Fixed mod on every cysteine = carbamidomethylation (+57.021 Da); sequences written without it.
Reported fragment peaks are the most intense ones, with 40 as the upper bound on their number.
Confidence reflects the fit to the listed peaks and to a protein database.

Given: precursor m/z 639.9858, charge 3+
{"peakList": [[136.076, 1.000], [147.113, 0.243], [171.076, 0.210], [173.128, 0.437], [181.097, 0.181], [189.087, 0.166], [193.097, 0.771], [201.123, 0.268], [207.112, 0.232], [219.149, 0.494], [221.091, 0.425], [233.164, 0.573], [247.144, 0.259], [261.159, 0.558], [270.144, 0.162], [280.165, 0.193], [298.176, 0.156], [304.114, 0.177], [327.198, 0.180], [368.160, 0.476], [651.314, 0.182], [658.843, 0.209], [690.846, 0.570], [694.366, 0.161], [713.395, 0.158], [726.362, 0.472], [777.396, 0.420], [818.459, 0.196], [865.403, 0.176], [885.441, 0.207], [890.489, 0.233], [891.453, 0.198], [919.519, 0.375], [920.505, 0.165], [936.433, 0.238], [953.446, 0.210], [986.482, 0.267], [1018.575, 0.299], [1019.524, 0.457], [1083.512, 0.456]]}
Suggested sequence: GYFVAPTVFADVKDNM[+15.9949]K, probability 0.99
Precursor mass error: +0.7 ppm
Explained intensity: 46%
Backbone bonds with an ion: 9 of 16
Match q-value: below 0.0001
Taxon: Nasonia vitripennis
Measured neutral mass: 1916.936 Da
Peak annotations: 147.113 [y1]; 651.314 [y5]; 865.403 [y7]; 936.433 [y8]; 1083.512 [y9]; 690.846 [y12++]; 726.362 [y13++]; 221.091 [b2]; 368.160 [b3]; 658.843 [y12-CH4SO++]; 694.366 [y13-CH4SO++]; 193.097 [a2]; 270.144 [int APT]; 280.165 [int PTV-H2O]; 298.176 [int PTV]; 136.076 [Y immonium]

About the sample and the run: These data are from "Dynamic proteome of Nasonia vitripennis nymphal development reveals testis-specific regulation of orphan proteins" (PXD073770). The sample under study is from Nasonia vitripennis. Proteolysis was carried out with trypsin. The mass spectrometer was Q Exactive HF.